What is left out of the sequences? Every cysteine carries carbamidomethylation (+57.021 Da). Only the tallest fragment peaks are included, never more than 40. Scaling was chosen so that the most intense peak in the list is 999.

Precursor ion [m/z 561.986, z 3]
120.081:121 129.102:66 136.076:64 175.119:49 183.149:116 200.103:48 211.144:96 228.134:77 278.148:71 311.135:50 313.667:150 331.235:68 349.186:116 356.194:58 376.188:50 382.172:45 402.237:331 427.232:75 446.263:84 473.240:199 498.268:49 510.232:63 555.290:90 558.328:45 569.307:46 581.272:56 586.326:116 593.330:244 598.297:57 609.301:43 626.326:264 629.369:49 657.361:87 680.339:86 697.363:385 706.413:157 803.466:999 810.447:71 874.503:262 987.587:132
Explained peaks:
803.466  y7
697.363  b7
402.237  y7++
626.326  b6
874.503  y8
593.330  y5
473.240  internal PLFD
706.413  y6
987.587  y9
120.081  immonium F
183.149  internal PL-CO
586.326  internal PLFDL
211.144  internal PL
555.290  b5
657.361  internal PLFDLA
680.339  b7-NH3
446.263  y4
228.134  b2
427.232  b4
810.447  b8
331.235  y3
129.102  y1-H2O
356.194  b3
376.188  internal LFD
629.369  y12++
200.103  internal QA
609.301  b6-NH3
Sequence: VQQAQAALAPLFDLAK, 99%
Theoretical neutral mass: 1682.9356 Da
Cleavages seen: 12 of 15
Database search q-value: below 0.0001
Protein: GYF domain-containing protein (TGME49_315700, A0A125YLC1)
Organism: Toxoplasma gondii
Observed mass: 1682.936 Da

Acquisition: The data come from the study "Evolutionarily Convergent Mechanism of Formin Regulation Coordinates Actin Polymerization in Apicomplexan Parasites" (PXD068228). Sample origin: Toxoplasma gondii ME49. Experimental condition: strain: ME49; extract: in-gel tryptic digest. Protease: trypsin. Source instrument: Orbitrap Eclipse.